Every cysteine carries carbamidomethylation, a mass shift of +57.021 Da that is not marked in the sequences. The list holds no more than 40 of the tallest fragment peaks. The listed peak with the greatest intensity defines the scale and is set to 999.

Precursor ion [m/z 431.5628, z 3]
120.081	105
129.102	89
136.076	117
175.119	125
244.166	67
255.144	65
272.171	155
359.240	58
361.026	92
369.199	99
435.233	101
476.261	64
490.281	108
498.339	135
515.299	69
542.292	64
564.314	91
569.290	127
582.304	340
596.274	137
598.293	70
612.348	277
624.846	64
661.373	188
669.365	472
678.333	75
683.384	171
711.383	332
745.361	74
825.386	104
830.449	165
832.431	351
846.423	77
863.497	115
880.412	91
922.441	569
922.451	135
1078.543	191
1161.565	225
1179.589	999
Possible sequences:
- LTRPGGEFYPR (0.99)
Mods: none | Monoisotopic mass: 1291.6673 Da | Matched intensity: 49% | Bonds covered: 8 of 10 | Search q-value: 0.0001 | Source protein: 4-alpha-glucanotransferase (CHLRE_02g095126v5, A0A2K3E1T5) | Observed mass: 1291.667 Da | Order not shown by the fragments: G5-E7
Fragment ions: {"immonium F": 120.081, "immonium Y": 136.076, "y_1+": 175.119, "y_2-NH3+": 255.144, "y_2+": 272.171, "y_3+": 435.233, "y_4+": 582.304, "a_7+": 683.384, "b_7+": 711.383, "y_7+": 825.386, "y_8+": 922.441, "y_9+": 1078.543, "y_10+": 1179.589}

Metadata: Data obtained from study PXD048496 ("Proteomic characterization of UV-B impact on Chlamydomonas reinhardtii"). The origin of the sample is Chlamydomonas reinhardtii. Recorded for this sample: material: cells, membrane-enriched pellet; treatment: control (UV-B blocked); time: 16 h; medium: High Salt Medium. The digesting enzyme was trypsin. The spectra were recorded on Q Exactive HF.